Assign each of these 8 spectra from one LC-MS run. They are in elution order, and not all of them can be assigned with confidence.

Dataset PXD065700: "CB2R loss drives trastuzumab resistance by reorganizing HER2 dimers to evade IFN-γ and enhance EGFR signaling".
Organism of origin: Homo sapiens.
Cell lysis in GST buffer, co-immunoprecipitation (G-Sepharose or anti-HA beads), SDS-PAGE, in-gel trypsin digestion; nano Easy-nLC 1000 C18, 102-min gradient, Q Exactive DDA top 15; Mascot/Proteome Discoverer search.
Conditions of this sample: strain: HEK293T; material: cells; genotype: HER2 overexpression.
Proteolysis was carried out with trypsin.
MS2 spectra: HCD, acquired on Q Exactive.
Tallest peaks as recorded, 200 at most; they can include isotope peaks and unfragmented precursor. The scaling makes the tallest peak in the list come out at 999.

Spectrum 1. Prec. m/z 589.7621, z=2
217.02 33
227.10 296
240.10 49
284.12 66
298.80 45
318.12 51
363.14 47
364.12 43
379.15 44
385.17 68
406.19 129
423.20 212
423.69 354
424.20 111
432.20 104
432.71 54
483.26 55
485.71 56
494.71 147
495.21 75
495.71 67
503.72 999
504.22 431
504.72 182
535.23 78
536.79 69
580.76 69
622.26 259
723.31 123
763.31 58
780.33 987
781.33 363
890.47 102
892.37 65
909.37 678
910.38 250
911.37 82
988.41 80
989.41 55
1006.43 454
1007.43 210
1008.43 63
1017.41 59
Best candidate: ATPEGTSEAC[Carbamidomethyl]R (99%)
Modifications: carbamidomethylation on C10 | Calculated mass: 1177.5034 Da | Error: +5.3 ppm | Backbone bonds with an ion: 7 of 10 | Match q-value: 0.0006 | Measured neutral mass: 1177.510 Da | Termini: one end was not made by the enzyme
Annotated peaks: 227.10: internal PE; 284.12: internal PEG; 318.12: y2-NH3+; 385.17: internal TPEG; 406.19: y3+; 494.71: y9-H2O++; 495.21: y9-H2O++ 13C; 495.71: y9-H2O++ 13C2; 503.72: y9++; 504.22: y9++ 13C; 504.72: y9++ 13C2; 535.23: y4+; 580.76: p-H2O++; 622.26: y5+; 723.31: y6+; 763.31: y7-NH3+; 780.33: y7+; 781.33: y7+ 13C; 909.37: y8+; 910.38: y8+ 13C; 988.41: y9-H2O+; 989.41: y9-H2O+ 13C; 1006.43: y9+; 1007.43: y9+ 13C; 1008.43: y9+ 13C2

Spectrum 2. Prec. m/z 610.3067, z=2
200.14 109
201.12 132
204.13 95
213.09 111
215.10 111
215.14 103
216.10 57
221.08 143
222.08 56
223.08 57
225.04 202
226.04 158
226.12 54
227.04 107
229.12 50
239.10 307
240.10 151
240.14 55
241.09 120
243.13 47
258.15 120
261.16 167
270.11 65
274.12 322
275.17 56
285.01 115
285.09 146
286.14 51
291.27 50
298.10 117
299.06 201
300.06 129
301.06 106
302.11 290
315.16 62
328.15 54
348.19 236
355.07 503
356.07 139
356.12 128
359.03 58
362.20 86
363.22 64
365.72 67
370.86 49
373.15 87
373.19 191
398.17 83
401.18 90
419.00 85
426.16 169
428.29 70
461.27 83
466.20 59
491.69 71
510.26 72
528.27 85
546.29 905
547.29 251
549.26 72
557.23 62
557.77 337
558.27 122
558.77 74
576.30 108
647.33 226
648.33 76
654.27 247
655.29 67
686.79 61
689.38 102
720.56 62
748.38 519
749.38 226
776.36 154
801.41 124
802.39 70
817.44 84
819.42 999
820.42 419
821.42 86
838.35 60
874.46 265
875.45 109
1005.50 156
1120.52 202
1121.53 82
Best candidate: VN[Deamidated]WATTPSSQK (99%)
Modifications: deamidation on N2 | Calculated mass: 1218.5881 Da | Error: +8.8 ppm | Backbone bonds with an ion: 8 of 10 | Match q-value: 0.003 | Measured neutral mass: 1218.599 Da
Annotated peaks: 215.10: b2+; 258.15: y2-NH3+; 275.17: y2+; 286.14: internal TPS; 315.16: y6-H2O++; 362.20: y3+; 373.19: a3+; 401.18: b3+; 528.27: y5-H2O+; 546.29: y5+; 547.29: y5+ 13C; 647.33: y6+; 748.38: y7+; 749.38: y7+ 13C; 801.41: y8-H2O+; 802.39: y8-NH3+; 819.42: y8+; 820.42: y8+ 13C; 821.42: y8+ 13C2; 1005.50: y9+; 1120.52: y10+; 1121.53: y10+ 13C

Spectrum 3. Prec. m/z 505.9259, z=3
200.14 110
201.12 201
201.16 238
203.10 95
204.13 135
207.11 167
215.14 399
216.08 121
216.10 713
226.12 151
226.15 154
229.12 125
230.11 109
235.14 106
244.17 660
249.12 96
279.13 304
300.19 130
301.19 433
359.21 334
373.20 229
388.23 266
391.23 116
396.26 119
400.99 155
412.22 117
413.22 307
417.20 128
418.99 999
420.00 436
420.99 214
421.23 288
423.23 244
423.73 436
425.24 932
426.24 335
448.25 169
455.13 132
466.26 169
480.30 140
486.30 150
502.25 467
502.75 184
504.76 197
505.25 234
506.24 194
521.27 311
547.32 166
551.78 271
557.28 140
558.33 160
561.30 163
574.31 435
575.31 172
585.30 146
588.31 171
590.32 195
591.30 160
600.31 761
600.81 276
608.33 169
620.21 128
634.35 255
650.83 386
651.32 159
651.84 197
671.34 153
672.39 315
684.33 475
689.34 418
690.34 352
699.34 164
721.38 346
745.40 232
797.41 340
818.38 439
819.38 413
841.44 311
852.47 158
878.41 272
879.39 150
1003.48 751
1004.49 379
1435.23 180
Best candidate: TNTPVK[Carbamidomethyl]EDWNVR (75%)
Measured neutral mass: 1514.756 Da
Annotated peaks: 216.10: b2+; 388.23: y3+; 502.25: y7++; 502.75: y7++ 13C; 551.78: y8++; 557.28: y4-NH3+; 574.31: y4+; 575.31: y4+ 13C; 591.30: y9-H2O++; 600.31: y9++; 600.81: y9++ 13C; 650.83: y10++; 671.34: b11++; 689.34: y5+; 690.34: y5+ 13C; 699.34: y11-NH3++; 818.38: y6+; 819.38: y6+ 13C; 1003.48: y7+; 1004.49: y7+ 13C

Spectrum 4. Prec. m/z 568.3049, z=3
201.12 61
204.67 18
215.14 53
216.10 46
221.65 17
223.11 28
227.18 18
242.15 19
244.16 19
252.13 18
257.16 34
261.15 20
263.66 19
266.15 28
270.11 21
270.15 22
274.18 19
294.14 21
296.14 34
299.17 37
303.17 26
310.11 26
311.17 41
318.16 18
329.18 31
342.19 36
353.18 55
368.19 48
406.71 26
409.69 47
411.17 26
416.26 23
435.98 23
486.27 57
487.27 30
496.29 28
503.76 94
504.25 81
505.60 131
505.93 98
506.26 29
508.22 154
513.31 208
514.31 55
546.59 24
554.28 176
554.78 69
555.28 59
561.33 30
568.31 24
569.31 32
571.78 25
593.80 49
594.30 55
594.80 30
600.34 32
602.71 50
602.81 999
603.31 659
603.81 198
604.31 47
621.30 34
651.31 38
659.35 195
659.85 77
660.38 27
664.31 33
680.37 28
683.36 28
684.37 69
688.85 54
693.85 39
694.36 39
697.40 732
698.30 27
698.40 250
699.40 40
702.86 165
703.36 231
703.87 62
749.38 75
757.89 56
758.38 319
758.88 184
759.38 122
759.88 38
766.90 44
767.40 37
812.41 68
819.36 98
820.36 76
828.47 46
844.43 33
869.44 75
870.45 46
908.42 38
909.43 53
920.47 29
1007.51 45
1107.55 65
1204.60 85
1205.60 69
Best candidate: GLQSLPTHD[Carbamidomethyl]PSPLQR (45%); alternatively GLQSLPTH[Carbamidomethyl]DPSPLQR (30%)
Same sequence; the site is what is uncertain.
Measured neutral mass: 1701.893 Da
Annotated peaks, taking the likeliest candidate: 201.12: internal SL; 216.10: internal QS; 242.15: internal LQ; 257.16: y4++; 270.11: internal D[Carbamidomethyl]P; 299.17: b3+; 303.17: y2+; 310.11: internal HD[Carbamidomethyl]; 311.17: internal LQS-H2O; 329.18: internal LQS; 368.19: b4-H2O+; 416.26: y3+; 496.29: y4-NH3+; 503.76: b9++; 504.25: b9++ 13C; 508.22: internal PTHD[Carbamidomethyl]; 513.31: y4+; 514.31: y4+ 13C; 554.28: y9++; 554.78: y9++ 13C; 555.28: y9++ 13C2; 593.80: y10-H2O++; 594.30: y10-NH3++; 594.80: y10-NH3++ 13C; 600.34: y5+; 602.81: y10++; 603.31: y10++ 13C; 603.81: y10++ 13C2; 604.31: y10++ 13C3; 659.35: y11++; 659.85: y11++ 13C; 680.37: b7-NH3+; 693.85: y12-H2O++; 694.36: y12-NH3++; 697.40: b7+; 698.40: b7+ 13C; 699.40: b7+ 13C2; 702.86: y12++; 703.36: y12++ 13C; 703.87: y12++ 13C2; 757.89: y13-H2O++; 758.38: y13-NH3++; 758.88: y13-NH3++ 13C; 759.38: y13-NH3++ 13C2; 766.90: y13++; 767.40: y13++ 13C; 869.44: y7+; 870.45: y7+ 13C; 1107.55: y9+; 1204.60: y10+; 1205.60: y10+ 13C

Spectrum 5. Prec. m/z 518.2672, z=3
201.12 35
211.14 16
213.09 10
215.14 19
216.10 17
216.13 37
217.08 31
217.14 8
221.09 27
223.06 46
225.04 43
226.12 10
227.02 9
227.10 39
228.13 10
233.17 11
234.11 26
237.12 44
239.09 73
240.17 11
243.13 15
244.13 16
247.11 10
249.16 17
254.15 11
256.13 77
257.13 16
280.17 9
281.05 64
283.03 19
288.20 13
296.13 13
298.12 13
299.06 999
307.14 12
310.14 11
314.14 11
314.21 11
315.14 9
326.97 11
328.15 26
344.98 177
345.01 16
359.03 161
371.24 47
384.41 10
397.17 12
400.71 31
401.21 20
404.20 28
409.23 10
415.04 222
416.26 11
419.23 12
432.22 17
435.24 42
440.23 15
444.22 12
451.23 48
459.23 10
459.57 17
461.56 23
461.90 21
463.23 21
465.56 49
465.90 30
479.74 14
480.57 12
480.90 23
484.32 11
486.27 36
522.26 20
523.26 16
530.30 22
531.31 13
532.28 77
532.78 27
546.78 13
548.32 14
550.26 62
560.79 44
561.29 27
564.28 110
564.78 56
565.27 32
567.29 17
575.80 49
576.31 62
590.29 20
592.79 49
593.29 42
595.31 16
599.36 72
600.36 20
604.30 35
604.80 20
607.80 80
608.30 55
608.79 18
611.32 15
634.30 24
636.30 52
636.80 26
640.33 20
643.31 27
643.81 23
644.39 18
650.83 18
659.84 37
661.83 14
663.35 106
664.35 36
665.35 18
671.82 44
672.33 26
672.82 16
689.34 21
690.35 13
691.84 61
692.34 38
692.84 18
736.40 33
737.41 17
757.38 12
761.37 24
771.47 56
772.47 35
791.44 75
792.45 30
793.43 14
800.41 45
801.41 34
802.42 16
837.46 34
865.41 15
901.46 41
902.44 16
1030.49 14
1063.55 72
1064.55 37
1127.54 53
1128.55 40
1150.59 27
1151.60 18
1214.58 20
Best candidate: no reliable match
Measured neutral mass: 1551.780 Da

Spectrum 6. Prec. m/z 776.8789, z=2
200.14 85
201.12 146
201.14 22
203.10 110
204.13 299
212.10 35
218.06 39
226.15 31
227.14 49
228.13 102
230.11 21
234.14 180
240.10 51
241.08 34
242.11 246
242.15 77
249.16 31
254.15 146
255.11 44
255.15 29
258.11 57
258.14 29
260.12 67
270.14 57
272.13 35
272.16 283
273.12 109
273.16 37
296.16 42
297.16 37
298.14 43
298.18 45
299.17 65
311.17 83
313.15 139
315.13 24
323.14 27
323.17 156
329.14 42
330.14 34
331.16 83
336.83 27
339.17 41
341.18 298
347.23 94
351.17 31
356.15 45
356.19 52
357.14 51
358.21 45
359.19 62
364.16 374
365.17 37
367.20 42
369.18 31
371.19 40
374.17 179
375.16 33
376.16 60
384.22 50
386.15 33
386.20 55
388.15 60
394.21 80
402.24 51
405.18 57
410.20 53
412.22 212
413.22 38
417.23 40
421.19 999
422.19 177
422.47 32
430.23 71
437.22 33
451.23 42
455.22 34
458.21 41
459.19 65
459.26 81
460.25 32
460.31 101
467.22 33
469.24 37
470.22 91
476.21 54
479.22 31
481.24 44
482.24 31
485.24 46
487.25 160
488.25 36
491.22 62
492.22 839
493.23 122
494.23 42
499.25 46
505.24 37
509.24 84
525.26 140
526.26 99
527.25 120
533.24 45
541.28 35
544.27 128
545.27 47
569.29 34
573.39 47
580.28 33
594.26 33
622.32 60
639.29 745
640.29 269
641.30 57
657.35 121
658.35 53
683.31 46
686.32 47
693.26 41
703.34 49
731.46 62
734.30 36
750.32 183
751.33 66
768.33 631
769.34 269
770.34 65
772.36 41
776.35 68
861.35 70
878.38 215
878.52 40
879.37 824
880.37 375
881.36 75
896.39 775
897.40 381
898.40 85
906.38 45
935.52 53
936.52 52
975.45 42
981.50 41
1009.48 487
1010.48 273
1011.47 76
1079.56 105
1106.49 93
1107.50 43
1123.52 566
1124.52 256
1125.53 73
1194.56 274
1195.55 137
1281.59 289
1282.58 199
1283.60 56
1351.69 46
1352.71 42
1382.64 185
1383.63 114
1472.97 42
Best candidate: unassigned
Measured neutral mass: 1551.743 Da

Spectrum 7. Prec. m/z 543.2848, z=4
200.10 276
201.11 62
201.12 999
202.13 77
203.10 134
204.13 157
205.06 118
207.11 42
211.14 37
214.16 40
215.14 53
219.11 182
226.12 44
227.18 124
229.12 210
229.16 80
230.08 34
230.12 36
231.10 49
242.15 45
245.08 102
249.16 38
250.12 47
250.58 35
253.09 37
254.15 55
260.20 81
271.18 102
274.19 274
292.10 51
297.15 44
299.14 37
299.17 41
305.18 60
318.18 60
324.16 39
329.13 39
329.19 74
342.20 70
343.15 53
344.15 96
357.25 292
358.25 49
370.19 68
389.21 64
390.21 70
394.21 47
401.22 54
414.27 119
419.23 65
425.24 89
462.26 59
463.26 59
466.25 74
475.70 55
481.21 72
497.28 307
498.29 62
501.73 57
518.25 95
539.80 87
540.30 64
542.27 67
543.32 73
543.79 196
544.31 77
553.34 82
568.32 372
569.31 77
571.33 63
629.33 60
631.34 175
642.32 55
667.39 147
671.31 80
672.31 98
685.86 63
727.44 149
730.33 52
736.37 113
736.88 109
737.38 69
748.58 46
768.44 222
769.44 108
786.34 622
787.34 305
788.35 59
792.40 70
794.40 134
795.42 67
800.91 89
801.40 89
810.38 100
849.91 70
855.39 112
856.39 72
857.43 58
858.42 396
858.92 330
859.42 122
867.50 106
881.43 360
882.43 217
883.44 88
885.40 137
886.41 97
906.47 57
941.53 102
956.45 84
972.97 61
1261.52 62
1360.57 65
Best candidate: LLDIDETEYHADGGK[Carbamidomethyl]VPIK (35%); alternatively LLDIDETEYHAD[Carbamidomethyl]GGKVPIK (25%); alternatively LLDIDETEYH[Carbamidomethyl]ADGGKVPIK (10%)
Same sequence; the site is what is uncertain.
Measured neutral mass: 2169.110 Da
Annotated peaks, taking the likeliest candidate: 227.18: b2+; 260.20: y2+; 342.20: b3+; 357.25: y3+; 358.25: y3+ 13C; 462.26: y9-H2O++; 539.80: y10++; 540.30: y10++ 13C; 685.86: y12++; 736.37: y13++; 736.88: y13++ 13C; 737.38: y13++ 13C2; 792.40: y14-NH3++; 800.91: y14++; 801.40: y14++ 13C; 849.91: y15-NH3++; 858.42: y15++; 858.92: y15++ 13C; 859.42: y15++ 13C2; 941.53: y9+

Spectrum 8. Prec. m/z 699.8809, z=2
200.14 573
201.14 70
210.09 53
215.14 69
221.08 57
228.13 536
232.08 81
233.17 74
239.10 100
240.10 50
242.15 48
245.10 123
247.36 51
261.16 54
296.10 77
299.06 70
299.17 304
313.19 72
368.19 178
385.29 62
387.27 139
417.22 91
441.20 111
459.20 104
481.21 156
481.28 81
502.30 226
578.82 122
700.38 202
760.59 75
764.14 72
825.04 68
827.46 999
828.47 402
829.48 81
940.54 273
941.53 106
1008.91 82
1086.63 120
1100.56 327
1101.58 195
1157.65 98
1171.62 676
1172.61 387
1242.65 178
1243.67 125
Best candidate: [Carbamidomethyl]-VAAC[Carbamidomethyl]LPIDDVLR (80%)
Measured neutral mass: 1397.747 Da
Annotated peaks: 200.14: a2+; 201.14: a2+ 13C; 228.13: b2+; 232.08: internal AC[Carbamidomethyl]; 299.17: b3+; 387.27: y3+; 441.20: internal PIDD; 459.20: b4+; 502.30: y4+; 827.46: y7+; 828.47: y7+ 13C; 940.54: y8+; 1171.62: y10+; 1242.65: y11+